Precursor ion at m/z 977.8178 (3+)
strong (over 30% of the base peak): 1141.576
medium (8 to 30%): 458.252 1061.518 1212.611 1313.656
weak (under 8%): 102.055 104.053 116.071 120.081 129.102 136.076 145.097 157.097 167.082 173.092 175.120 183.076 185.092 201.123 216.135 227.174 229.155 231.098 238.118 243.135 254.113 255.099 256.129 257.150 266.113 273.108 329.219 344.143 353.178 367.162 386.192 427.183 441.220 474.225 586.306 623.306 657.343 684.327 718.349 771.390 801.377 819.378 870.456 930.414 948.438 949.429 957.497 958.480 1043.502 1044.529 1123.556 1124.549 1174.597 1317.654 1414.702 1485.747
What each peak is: y1 +R (175.120); y4 +QPW (586.306); y5 +A (657.343); y6 +N (771.390); y6²⁺ (386.192); y7 +V (870.456); y8 +S (957.497); y9 +S (1044.529); y10 +P (1141.576); y11 +A (1212.611); y12 +T (1313.656); y13 +T (1414.702); y14 +A (1485.747); b2 +IS (201.123); b3 +K (329.219); b4 +E (458.252); b6 +EM (718.349); b7 +T (819.378); b8 +E (948.438); b9 +I (1061.518); b10 +L (1174.597); b11 +E(me) (1317.654); y3-NH3 (441.220); y10-H2O (1123.556); y10-NH3 (1124.549); b7-H2O (801.377); b8-H2O (930.414); b9-H2O (1043.502); int. AT-CO (145.097); int. PS-CO (157.097); int. PS-H2O (167.082); int. AT (173.092); int. PS (185.092); int. SK (216.135); int. IL (227.174); int. LE(me)-CO (229.155); int. TE (231.098); int. APS-H2O (238.118); int. EI (243.135); int. E(me)E-H2O (255.099); int. APS (256.129); int. LE(me) (257.150); int. E(me)E (273.108); int. E(me)EA (344.143); imm. E (102.055); imm. M (104.053)
First choice: ISKEEMTEILE(me)EATTAPSSVNAQPWR
P(correct): 0.80
Other contenders: ISKEEMTEILEE(me)ATTAPSSVNAQPWR [0.05]
These differ only in where the modification sits.
Protein match: Putative NAD(P)H nitroreductase YdgI (ydgI, P96707); Organism: Bacillus subtilis; Precursor neutral mass: 2930.432 Da

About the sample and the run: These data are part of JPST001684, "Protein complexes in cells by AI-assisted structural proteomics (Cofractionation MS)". Material from Bacillus subtilis subsp. subtilis str. 168 was analysed. Recorded for this sample: strain: 168. Peptides were generated by digestion with trypsin. Instrument: Q Exactive.